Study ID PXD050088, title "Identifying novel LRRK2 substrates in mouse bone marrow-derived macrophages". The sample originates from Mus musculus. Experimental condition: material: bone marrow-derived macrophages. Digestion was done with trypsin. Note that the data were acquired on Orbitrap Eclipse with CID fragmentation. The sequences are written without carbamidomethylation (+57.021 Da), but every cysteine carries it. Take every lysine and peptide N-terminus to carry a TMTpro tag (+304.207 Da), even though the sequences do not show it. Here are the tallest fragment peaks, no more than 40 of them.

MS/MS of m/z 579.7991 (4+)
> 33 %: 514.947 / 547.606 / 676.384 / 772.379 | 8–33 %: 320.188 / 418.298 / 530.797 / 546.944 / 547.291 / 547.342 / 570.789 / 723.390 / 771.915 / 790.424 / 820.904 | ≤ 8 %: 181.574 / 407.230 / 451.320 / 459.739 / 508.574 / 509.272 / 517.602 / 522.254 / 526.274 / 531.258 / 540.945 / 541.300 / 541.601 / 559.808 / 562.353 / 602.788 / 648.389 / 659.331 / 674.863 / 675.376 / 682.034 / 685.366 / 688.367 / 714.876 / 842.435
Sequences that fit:
1) LEEPPELNRQS(ph)PNPRR (confidence 99%)
Molecular formula: C89[13C]7H160N29[15N]2O33P
Precursor error: -1.5 ppm
Explained intensity: 63%
Cleavages seen: 7 of 15
Protein match: Interferon regulatory factor 2-binding protein 2 (Irf2bp2, E9Q1P8)
Position in protein: 159-174
Measured neutral mass: 2315.167 Da
Residues the ladder does not order: P5-E6, N8-S11, P12-R16
Explained peaks: y5^2 320.188; y9^2 602.788; y10^2 659.331; y12^2 772.379; y13^2 820.904; y13^3 547.606; b1 418.298; b2 547.342; b3 676.384; y11-H3PO4^2 674.863; y12-H3PO4^2 723.390; y13-H3PO4^2 771.915; b11-H3PO4^2 790.424; a3 648.389